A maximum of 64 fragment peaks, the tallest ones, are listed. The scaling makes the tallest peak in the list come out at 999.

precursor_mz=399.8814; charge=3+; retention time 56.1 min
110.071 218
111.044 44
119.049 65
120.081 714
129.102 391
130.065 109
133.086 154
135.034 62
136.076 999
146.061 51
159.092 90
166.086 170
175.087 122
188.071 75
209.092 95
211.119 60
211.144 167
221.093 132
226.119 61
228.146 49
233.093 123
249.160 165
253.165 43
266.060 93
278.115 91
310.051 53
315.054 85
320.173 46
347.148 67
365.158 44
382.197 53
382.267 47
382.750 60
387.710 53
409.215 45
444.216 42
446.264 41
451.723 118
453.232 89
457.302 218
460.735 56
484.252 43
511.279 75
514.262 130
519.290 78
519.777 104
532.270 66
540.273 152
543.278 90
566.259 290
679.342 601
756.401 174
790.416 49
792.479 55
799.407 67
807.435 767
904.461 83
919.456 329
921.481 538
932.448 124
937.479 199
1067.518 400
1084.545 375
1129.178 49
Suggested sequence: LYNKIREDF
Certainty: 99%
Competing matches: nothing close
Modifications: none
Molecular formula: C55H84N14O16
Monoisotopic mass: 1196.6190 Da
Precursor error: +2.8 ppm
Intensity explained: 53%
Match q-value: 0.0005
Organism: Homo sapiens
Peak identities:
110.071 218 unknown
111.044 44 unknown
119.049 65 unknown
120.081 714 immonium F
129.102 391 unknown
130.065 109 unknown
133.086 154 unknown
135.034 62 unknown
136.076 999 immonium Y
146.061 51 unknown
159.092 90 unknown
166.086 170 y1
175.087 122 unknown
188.071 75 unknown
209.092 95 unknown
211.119 60 unknown
211.144 167 unknown
221.093 132 unknown
226.119 61 unknown
228.146 49 unknown
233.093 123 unknown
249.160 165 a2
253.165 43 unknown
266.060 93 unknown
278.115 91 int(YN)
310.051 53 unknown
315.054 85 unknown
320.173 46 unknown
347.148 67 unknown
365.158 44 unknown
382.197 53 unknown
382.267 47 unknown
382.750 60 unknown
387.710 53 unknown
409.215 45 unknown
444.216 42 unknown
446.264 41 unknown
451.723 118 unknown
453.232 89 unknown
457.302 218 unknown
460.735 56 unknown
484.252 43 unknown
511.279 75 unknown
514.262 130 int(IRED)
519.290 78 b4
519.777 104 unknown
532.270 66 unknown
540.273 152 unknown
543.278 90 unknown
566.259 290 y4
679.342 601 y5
756.401 174 unknown
790.416 49 y6-NH3
792.479 55 unknown
799.407 67 unknown
807.435 767 y6
904.461 83 y7-NH3
919.456 329 unknown
921.481 538 y7
932.448 124 unknown
937.479 199 unknown
1067.518 400 y8-NH3
1084.545 375 y8
1129.178 49 unknown

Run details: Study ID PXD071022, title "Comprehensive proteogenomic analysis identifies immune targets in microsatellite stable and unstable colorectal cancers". Sample from Homo sapiens. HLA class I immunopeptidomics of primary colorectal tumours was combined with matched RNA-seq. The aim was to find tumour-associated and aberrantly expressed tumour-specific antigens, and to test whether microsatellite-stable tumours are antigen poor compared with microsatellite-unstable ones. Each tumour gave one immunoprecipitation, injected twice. Sample details: material: primary tumor tissue (colon); clinical group: colorectal adenocarcinoma; extract: HLA class I peptides (W6/32 immunoprecipitation). Keep in mind that nobody digested this sample with a protease before measuring it. Instrument of acquisition: Orbitrap Ascend.